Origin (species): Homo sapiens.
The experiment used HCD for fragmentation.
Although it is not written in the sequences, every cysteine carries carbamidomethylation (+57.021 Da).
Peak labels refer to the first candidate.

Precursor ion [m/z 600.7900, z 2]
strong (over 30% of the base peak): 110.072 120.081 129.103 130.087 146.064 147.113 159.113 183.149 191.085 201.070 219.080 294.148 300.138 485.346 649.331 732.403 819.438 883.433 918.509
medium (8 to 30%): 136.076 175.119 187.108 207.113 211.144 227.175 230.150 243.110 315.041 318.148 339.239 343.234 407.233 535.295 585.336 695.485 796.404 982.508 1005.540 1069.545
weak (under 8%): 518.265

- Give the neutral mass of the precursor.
  It is 1199.565 Da, since (m/z − 1.00728) × 2 gives that value.

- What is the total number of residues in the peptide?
  A total of 10 residues.

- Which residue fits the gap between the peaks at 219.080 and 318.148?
  Gap of 99.068 observed, consistent with residue mass 99.068 for valine (V).

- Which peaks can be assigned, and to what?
  120.081 is imm(F), 129.103 is y1-H2O, 130.087 is y1-NH3, 147.113 is y1, 159.113 is SV-CO internal, 187.108 is SV internal, 191.085 is a2, 201.070 is b2-H2O, 219.080 is b2, 230.150 is y2-CH4SO, 243.110 is NQ internal, 294.148 is y2, 300.138 is b3-H2O, 318.148 is b3, 343.234 is y3-CH4SO, 407.233 is y3, 518.265 is y4-NH3, 535.295 is y4, 585.336 is y5-CH4SO, 649.331 is y5, 732.403 is y6-CH4SO, 796.404 is y6, 819.438 is y7-CH4SO, 883.433 is y7, 918.509 is y8-CH4SO, 982.508 is y8, 1005.540 is y9-CH4SO, 1069.545 is y9

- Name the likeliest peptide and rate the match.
  MSVSFNQLM(+15.99)K
Confidence: very high, 99%